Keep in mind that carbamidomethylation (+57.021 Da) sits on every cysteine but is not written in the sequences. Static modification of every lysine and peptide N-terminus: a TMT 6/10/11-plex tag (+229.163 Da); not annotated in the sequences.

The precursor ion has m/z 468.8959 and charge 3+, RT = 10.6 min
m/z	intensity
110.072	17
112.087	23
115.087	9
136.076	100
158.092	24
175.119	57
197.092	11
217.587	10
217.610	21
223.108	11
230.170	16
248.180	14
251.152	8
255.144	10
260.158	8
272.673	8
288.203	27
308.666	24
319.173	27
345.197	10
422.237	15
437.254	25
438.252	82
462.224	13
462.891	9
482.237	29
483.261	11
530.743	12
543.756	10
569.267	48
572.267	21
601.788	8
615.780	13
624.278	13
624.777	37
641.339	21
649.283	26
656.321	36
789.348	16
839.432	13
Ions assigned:
* 175.119 = y1 +R
* 319.173 = y3 +GS
* 482.237 = y4 +Y
* 569.267 = y5 +S
* 789.348 = y7 +GY
* 530.743 = y9++ +RD
* 345.197 = b1 +D
* 251.152 = b2++ +R
* 308.666 = b3++ +D
* 462.224 = b6++ +GYS
* 543.756 = b7++ +Y
* 572.267 = b8++ +G
* 615.780 = b9++ +S
* 158.092 = y1-NH3
* 656.321 = b4-NH3
* 462.891 = precursor-H2O+++
* 112.087 = immonium R-NH3
* 136.076 = immonium Y
* 230.170 = cleaved tag
Candidate: DRDGYSYGSR
Probability: 99%
Could also be: none found
Calculated mass: 1403.6632 Da
Bond coverage: 8 of 9
From protein: Serine/arginine-rich splicing factor 6 (Srsf6, G3V6S8)
Location: 76-85
Protein's organism: Rattus norvegicus
Residues the ladder does not order: G4-Y5

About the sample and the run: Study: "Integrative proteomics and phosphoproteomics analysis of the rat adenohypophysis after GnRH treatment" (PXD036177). Organism(s): Rattus norvegicus. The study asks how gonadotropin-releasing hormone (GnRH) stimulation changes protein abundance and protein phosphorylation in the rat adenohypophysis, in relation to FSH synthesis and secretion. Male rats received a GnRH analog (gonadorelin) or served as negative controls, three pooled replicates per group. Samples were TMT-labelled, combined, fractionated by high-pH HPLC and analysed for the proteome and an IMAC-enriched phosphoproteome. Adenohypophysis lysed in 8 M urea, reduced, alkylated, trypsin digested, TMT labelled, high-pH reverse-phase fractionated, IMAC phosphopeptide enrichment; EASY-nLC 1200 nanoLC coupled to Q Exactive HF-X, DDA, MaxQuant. Conditions of this sample: material: adenohypophysis; multiplexed conditions: negative control and GnRH (gonadorelin) treated. The protease used was trypsin. The fragments were produced by HCD.